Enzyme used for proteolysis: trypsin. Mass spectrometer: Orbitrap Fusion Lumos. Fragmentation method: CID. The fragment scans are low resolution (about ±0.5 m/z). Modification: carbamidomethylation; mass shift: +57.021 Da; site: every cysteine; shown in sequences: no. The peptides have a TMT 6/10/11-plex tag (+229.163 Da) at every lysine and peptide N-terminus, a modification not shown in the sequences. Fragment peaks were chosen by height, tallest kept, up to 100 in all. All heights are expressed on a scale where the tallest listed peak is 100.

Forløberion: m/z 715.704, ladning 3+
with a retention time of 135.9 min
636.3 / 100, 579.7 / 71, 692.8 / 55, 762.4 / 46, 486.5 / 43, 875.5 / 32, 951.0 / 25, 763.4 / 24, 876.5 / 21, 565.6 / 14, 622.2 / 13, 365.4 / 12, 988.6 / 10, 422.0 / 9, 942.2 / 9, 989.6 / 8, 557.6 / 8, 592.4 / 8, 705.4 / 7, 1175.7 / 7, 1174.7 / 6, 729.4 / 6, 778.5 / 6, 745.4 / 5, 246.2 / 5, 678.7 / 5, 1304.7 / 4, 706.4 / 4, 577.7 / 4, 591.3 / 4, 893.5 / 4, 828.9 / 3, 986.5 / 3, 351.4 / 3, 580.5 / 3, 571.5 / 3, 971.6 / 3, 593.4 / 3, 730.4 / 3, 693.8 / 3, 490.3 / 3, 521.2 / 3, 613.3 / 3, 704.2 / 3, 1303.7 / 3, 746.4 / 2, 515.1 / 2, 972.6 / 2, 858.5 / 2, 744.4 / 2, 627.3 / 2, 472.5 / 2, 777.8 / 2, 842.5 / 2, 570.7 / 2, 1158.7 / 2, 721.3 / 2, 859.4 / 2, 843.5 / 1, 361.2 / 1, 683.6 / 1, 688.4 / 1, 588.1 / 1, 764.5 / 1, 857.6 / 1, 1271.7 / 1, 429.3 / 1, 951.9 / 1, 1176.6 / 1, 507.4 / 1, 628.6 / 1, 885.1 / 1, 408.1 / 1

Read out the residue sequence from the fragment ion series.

Neutral mass 2144.090 Da (precursor m/z 715.704, 3+).

Reading the y ions from the C-terminus, with water plus a proton (19.018) as the start:
y2 246.2: +227.2 = a mass that would fit A + R, or L/I + N, or Q + V
y3 361.2: +115.0 = D
y4 490.3: +129.1 = E
y5 591.3: +101.0 = T
y6 705.4: +114.1 = N
y7 762.4: +57.0 = G
y8 875.5: +113.1 = L/I
y9 988.6: +113.1 = L/I
y10 1174.7: +186.1 = W
y11 1303.7: +129.0 = E
From the end of the y ladder to the whole peptide (MH+): 841.4 = an unread stretch

The b-ion series, read from the N-terminus, with a start of 1.007 (one proton):
b2 521.2: +520.2 = a mass that would fit C(+57.02) + M, or Q + Y, after taking off the terminal +229.16
b3 592.4: +71.2 = A
b4 729.4: +137.0 = H
b5 842.5: +113.1 = L/I
b6 971.6: +129.1 = E

From these steps alone: [520.2 Da]AHLEWLLGNTED[227.2 Da]. I and L are not distinguished.

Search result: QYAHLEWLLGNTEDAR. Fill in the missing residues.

The gap of 520.2 is (tmt)-QY, calculated 520.285.
The gap of 227.2 is AR, calculated 227.138.
Its calculated mass is 2144.085 Da, and the precursor gives 2144.090.

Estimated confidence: firm
Fragment matches:
b8^2+ 636.3
b7^2+ 579.7
b9^2+ 692.8
y7 762.4
b6^2+ 486.5
y8 875.5
y7 isotope 763.4
y8 isotope 876.5
b4^2+ 365.4
y9 988.6
b5^2+ 422.0
b3 592.4
y6 705.4
y10 1174.7
b4 729.4
y7-NH3 745.4
y2 246.2
y6 isotope 706.4
y5 591.3
b6 971.6
b3 isotope 593.4
b4 isotope 730.4
y4 490.3
b2 521.2
y11 1303.7
y7-NH3 isotope 746.4
y7-H2O 744.4
b5 842.5
y3 361.2